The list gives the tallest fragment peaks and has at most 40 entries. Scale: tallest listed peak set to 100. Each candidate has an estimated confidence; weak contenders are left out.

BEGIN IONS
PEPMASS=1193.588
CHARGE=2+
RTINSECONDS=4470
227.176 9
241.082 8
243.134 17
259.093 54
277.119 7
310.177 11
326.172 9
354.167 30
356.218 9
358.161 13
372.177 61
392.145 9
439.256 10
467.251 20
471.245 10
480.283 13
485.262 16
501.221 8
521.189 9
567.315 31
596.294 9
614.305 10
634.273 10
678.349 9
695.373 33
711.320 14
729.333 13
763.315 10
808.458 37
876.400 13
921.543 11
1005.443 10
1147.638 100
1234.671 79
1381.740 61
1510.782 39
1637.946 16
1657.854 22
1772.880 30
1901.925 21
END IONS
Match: EELLEDFEFSPEIIQSGLYK (confident, 99%)
Mods: none
Formula: C110H164N22O37
Monoisotopic mass: 2385.1628 Da
Intensity explained: 93%
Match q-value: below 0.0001
Protein: Photorhabdus luminescens subsp. laumondii TTO1 complete genome segment 2/17 (plu0371, Q7N9G5)
Protein positions: 122-141
Order not fixed by the main ion series: P11-E12, G17-L18, Y19-K20
Labelled peaks: 227.176 internal LL; 241.082 b(2)-H2O; 243.134 internal EL; 259.093 b(2); 277.119 internal FE; 310.177 y(2); 354.167 b(3)-H2O; 356.218 internal ELL; 358.161 internal LED; 372.177 b(3); 392.145 internal EDF; 467.251 b(4)-H2O; 471.245 internal LLED; 480.283 y(4); 485.262 b(4); 521.189 internal EDFE; 567.315 y(5); 596.294 b(5)-H2O; 614.305 b(5); 678.349 y(6)-NH3; 695.373 y(6); 711.320 b(6)-H2O; 729.333 b(6); 808.458 y(7); 876.400 b(7); 921.543 y(8); 1005.443 b(8); 1147.638 y(10); 1234.671 y(11); 1381.740 y(12); 1510.782 y(13); 1657.854 y(14); 1772.880 y(15); 1901.925 y(16)

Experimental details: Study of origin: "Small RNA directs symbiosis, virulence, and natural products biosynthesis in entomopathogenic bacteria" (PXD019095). The sample was obtained from Photorhabdus laumondii. enzyme=trypsin. Instrument for these spectra: Q Exactive.